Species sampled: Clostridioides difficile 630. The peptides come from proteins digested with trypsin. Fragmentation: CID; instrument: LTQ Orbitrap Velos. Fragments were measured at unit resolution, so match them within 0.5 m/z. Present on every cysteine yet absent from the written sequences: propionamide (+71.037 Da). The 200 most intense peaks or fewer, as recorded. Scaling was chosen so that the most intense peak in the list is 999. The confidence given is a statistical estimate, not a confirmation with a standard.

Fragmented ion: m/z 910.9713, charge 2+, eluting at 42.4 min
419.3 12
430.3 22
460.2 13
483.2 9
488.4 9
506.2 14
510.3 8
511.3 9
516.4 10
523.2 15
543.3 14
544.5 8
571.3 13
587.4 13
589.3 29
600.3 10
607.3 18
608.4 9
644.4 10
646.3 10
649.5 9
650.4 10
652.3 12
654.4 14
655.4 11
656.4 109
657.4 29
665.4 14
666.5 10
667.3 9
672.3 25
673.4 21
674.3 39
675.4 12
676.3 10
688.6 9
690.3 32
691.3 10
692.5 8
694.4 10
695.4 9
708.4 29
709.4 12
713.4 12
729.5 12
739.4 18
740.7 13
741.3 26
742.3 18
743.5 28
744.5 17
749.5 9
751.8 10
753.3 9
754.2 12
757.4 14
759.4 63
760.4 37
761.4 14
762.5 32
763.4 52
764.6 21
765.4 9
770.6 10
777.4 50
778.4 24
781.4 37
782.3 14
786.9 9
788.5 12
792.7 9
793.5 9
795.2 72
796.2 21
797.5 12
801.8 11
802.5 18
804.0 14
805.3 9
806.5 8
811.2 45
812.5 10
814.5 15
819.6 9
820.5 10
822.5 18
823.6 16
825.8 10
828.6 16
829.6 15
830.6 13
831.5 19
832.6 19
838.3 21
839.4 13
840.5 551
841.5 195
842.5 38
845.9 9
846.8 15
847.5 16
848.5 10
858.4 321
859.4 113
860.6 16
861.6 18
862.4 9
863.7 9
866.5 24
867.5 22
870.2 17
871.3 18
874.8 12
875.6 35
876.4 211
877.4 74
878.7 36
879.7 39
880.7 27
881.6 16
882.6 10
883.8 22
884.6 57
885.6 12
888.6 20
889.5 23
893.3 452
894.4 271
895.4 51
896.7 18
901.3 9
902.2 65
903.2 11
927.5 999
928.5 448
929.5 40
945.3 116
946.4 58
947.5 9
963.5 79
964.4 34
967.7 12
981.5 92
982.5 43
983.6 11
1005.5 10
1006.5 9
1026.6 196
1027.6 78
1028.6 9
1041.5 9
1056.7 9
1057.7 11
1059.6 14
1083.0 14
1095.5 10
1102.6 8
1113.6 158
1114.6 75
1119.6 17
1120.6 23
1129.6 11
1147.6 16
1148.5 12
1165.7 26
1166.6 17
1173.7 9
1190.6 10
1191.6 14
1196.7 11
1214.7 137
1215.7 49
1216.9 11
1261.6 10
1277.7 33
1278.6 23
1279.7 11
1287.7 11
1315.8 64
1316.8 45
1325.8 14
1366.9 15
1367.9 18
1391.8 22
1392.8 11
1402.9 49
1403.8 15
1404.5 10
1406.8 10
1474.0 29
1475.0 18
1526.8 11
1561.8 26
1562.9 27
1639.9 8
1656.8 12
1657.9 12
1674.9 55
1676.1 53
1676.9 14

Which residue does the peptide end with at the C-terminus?
Lysine (K).

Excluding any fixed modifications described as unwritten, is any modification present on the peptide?
Yes, the peptide carries oxidation on M3.

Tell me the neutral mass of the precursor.
The value is 1819.928 Da, the product of (m/z − 1.00728) and 2.

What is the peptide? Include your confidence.
1. VTM(ox)ASTTSVSPSPEGLIK, probability 99%

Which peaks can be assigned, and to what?
927.5 = y9, 840.5 = y8, 928.5 = y9 iso1, 876.4 = b9-H2O, 1026.6 = y10, 841.5 = y8 iso1, 1113.6 = y11, 1214.7 = y12, 656.4 = y6, 981.5 = b10, 963.5 = b10-H2O, 1027.6 = y10 iso1, 1114.6 = y11 iso1, 877.4 = b9-H2O iso1, 902.2 = precursor-H2O++, 1315.8 = y13, 1674.9 = b17, 1676.1 = b17 iso1, 777.4 = b8-H2O, 1402.9 = y14, 1215.7 = y12 iso1, 1316.8 = y13 iso1, 982.5 = b10 iso1, 964.4 = b10-H2O iso1, 690.3 = b7-H2O, 708.4 = b7, 657.4 = y6 iso1, 589.3 = b6-H2O, 743.5 = y7, 1562.9 = b16 iso1, 1561.8 = b16, 1391.8 = b14, 430.3 = y4, 744.5 = y7 iso1, 1403.8 = y14 iso1, 709.4 = b7 iso1, 1392.8 = b14 iso1, 691.3 = b7-H2O iso1

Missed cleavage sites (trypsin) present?
None were missed.

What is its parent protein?
Succinyl-CoA:coenzyme A transferase (cat1, Q185L6), residues 312 to 329.

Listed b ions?
b7, b10, b14, b16 and b17.

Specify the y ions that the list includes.
y4, y6, y7, y8, y9, y10, y11, y12, y13 and y14.